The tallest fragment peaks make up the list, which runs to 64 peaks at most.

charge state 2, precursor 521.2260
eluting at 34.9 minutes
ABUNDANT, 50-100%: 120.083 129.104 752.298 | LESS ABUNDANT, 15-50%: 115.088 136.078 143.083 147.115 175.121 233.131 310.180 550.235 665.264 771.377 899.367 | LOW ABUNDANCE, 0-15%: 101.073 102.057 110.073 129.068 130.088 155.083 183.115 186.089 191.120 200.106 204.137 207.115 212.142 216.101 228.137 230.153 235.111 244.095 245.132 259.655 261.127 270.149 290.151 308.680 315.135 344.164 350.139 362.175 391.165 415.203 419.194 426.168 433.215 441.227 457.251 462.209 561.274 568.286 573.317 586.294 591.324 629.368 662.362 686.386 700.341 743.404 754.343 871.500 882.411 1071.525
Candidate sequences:
#1 AAFSDMEDR | 99%
Theoretical neutral mass: 1040.4233 Da
Precursor error: +13.6 ppm
Share of listed intensity explained: 40%
Bond coverage: 7 of 8
Protein match: Protein GrpE (grpE, A0A5F0MBG9)
Protein positions: 52-60
Organism: Carnobacterium divergens
Precursor neutral mass: 1040.437 Da
Order not fixed by the main ion series: none
Interpreted peaks:
imm. E 102.057
a2+ 115.088
imm. F 120.083
b2+ 143.083
y1+ 175.121
b3+ 290.151
int FSD 350.139
y3+ 419.194
y4+ 550.235
y5+ 665.264
b7+ 752.298
y7+ 899.367

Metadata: Protease for the digest: trypsin. How were the spectra acquired? On Q Exactive HF-X, using HCD.